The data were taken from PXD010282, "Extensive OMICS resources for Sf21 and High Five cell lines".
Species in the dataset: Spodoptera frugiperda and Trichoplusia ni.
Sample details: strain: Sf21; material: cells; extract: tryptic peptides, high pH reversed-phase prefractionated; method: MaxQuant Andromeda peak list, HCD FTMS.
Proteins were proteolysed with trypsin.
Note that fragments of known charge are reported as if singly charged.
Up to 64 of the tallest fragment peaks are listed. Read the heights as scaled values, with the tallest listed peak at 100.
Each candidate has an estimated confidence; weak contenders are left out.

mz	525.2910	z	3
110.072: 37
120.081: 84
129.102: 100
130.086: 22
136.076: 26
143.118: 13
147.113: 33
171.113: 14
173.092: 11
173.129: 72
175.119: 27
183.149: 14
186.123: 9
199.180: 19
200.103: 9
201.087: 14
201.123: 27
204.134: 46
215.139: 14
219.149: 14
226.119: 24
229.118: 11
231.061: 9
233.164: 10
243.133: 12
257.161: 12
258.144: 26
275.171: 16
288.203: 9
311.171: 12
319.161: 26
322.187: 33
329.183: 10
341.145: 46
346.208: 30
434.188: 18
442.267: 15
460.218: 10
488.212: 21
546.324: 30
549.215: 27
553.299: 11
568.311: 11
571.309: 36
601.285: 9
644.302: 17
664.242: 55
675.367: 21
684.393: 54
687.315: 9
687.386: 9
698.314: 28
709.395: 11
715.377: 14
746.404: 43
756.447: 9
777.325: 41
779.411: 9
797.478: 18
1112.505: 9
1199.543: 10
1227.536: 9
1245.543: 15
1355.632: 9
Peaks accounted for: [(147.113, "y1 +K"), (275.171, "y2 +Q"), (346.208, "y3 +A"), (546.324, "y5 +SL"), (675.367, "y6 +E"), (746.404, "y7 +A"), (568.311, "b5"), (715.377, "b6 +F"), (129.102, "y1-H2O"), (130.086, "y1-NH3"), (257.161, "y2-H2O"), (258.144, "y2-NH3"), (329.183, "y3-NH3"), (442.267, "y4-NH3"), (687.386, "a6"), (341.145, "internal PQD"), (488.212, "internal PQDF"), (120.081, "imm F")]
Best candidate: VKPQDFIAESLAQK (99%)
PTMs: none | Formula: C71H116N18O22 | Bonds covered: 8 of 13 | Source protein: Regulatory protein zeste (SFRICE_002719, A0A2H1W046) | Protein positions: 218-231